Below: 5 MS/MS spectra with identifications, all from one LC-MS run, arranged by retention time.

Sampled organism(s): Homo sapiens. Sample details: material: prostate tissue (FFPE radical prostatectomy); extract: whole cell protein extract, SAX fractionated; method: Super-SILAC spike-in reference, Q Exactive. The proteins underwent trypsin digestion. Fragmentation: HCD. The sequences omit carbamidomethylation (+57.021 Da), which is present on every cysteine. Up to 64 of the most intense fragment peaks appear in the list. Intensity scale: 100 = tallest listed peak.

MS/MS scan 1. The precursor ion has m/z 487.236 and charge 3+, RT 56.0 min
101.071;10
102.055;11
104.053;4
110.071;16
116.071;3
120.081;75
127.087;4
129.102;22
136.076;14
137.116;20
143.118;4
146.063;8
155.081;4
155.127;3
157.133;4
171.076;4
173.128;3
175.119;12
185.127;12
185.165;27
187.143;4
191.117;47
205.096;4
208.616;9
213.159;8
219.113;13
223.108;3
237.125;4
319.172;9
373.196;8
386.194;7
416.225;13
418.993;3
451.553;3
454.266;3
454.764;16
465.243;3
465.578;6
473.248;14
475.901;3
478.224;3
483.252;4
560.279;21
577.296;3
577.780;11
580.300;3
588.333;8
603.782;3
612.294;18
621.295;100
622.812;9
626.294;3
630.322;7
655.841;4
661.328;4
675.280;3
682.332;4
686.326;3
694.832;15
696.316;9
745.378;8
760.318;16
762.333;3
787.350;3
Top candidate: AFSSRSYTSGPGSR - very high, 99%
Modifications: none
Source protein: Keratin, type II cytoskeletal 8 (KRT8, P05787)
Protein positions: 19-32
Protein's organism: Homo sapiens
Order not fixed by the main ion series: S4-Y7, G12-S13
Fragment ions:
120.08 imm(F)
127.09 int(GP-CO)
136.08 imm(Y)
155.08 int(GP)
175.12 y1
191.12 a2
208.62 y4 2+
219.11 b2
237.13 y5 2+
319.17 y3
416.23 y4
473.25 y5
560.28 y6
577.78 y11 2+
612.29 y12-H2O 2+
621.30 y12 2+
661.33 y7
694.83 y13 2+

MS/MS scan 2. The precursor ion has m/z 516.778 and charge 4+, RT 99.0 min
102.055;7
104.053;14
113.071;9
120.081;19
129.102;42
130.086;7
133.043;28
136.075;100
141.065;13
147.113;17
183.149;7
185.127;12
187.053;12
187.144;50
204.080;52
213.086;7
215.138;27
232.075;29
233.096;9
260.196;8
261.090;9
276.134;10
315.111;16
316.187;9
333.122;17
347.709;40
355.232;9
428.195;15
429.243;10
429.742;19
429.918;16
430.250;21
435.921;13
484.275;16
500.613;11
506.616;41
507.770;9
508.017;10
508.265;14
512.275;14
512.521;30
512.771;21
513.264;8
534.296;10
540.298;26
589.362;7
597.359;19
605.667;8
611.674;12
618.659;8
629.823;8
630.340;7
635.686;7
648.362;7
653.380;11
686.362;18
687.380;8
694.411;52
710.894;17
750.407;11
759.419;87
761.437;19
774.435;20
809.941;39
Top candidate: CATITPDEKRVEEFKLK - very high, 99%
Modifications: only the fixed ones
Source protein: Isocitrate dehydrogenase [NADP] cytoplasmic (IDH1, O75874)
Protein positions: 73-89
Protein's organism: Homo sapiens
Order not fixed by the main ion series: C1-A2, E8-K15
Fragment ions:
102.06 imm(E)
120.08 imm(F)
129.10 y1-H2O
130.09 y1-NH3
133.04 a1
147.11 y1
187.14 int(TI-CO)
204.08 a2
213.09 int(PD)
215.14 int(TI)
232.08 b2
260.20 y2
315.11 b3-H2O
316.19 int(TIT)
333.12 b3
428.20 b4-H2O
435.92 y10 3+
506.62 y12 3+
512.28 precursor-H2O 4+
512.52 precursor-NH3 4+
512.77 precursor-NH3 4+ isotope
540.30 y13 3+
611.67 y15 3+
653.38 y10 2+
710.89 y11 2+
750.41 y12-H2O 2+
759.42 y12 2+
809.94 y13 2+

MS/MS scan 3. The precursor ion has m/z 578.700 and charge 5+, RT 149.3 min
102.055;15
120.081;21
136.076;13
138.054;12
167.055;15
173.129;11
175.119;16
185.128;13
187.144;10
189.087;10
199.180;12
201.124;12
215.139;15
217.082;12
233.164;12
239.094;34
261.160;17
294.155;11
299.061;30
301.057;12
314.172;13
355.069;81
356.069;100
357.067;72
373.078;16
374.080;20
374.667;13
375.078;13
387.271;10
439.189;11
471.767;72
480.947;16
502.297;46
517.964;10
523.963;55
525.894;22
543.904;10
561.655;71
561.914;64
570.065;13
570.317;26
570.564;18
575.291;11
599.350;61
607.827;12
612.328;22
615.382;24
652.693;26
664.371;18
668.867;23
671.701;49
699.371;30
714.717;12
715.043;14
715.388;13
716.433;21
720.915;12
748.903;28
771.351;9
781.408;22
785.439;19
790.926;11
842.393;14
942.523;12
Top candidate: AM[Oxidation]KGAGTDEGCLIEILASRTPEEIRR - high, 90%
Modifications: oxidation on M2
Source protein: Annexin A4 (ANXA4, P09525)
Protein positions: 98-123
Protein's organism: Homo sapiens
Order not fixed by the main ion series: A1-D8, A17-R25
Fragment ions:
102.06 imm(E)
175.12 y1
374.67 b8 2+
439.19 b9 2+
480.95 y12 3+
523.96 y13 3+
561.66 y14 3+
575.29 precursor-NH3 5+
599.35 y15 3+
607.83 y10 2+
652.69 y16 3+
664.37 y11 2+
671.70 y17 3+
714.72 y18 3+
720.92 y12 2+
785.44 y13 2+

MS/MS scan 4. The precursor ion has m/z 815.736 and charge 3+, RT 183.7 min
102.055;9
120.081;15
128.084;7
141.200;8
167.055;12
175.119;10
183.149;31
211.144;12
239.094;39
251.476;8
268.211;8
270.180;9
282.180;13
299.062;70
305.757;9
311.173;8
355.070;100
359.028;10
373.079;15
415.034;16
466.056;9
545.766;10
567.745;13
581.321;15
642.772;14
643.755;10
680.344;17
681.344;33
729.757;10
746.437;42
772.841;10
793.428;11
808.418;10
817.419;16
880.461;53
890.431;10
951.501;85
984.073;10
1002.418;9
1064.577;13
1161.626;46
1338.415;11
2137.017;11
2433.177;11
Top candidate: M[Oxidation]YQKGQETSTNPIASIFAWTR - high, 90%
Modifications: oxidation on M1
Source protein: Isocitrate dehydrogenase [NADP] cytoplasmic (IDH1, O75874)
Protein positions: 318-338
Protein's organism: Homo sapiens
Order not fixed by the main ion series: M1-N11, F17-T20
Fragment ions:
102.06 imm(E)
120.08 imm(F)
175.12 y1
282.18 int(PIA)
581.32 y10 2+
642.77 b11 2+
680.34 y5
793.43 y6
880.46 y7
951.50 y8
1064.58 y9
1161.63 y10

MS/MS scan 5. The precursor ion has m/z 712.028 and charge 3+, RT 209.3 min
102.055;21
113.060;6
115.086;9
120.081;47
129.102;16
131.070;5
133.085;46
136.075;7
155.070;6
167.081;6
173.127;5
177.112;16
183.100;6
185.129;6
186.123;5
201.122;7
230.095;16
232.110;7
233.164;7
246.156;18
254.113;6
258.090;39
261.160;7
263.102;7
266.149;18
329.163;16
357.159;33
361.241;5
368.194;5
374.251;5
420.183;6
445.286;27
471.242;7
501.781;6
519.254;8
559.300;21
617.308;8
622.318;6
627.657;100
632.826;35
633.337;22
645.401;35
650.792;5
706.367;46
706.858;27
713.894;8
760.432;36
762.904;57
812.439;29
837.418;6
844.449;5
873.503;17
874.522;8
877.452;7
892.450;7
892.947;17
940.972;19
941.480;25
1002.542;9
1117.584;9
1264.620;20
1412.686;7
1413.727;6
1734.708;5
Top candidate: [Gln->pyro-Glu]-QAAPCVLFFDELDSIAKAR - very high, 99%
Modifications: cyclisation to pyroglutamate on the N-terminus
Source protein: Transitional endoplasmic reticulum ATPase (VCP, P55072)
Protein positions: 568-586
Protein's organism: Homo sapiens
Order not fixed by the main ion series: Q1-A3, S14-I15, A18-R19
Fragment ions:
102.06 imm(E)
120.08 imm(F)
173.13 int(SI-CO)
185.13 int(IA)
201.12 int(SI)
230.10 int(PC-CO)
233.16 int(LF-CO)
246.16 y2
254.11 b3
258.09 int(PC)
261.16 int(LF)
263.10 int(FD)
357.16 int(PCV)
374.25 y3
445.29 y4
501.78 y9 2+
559.30 y10 2+
617.31 int(PCVLF)
627.66 y16 3+
632.83 y11 2+
645.40 y6
706.37 y12 2+
760.43 y7
762.90 y13 2+
812.44 y14 2+
873.50 y8
892.45 y15 2+
940.97 y16 2+
941.48 y16 2+ isotope
1002.54 y9
1117.58 y10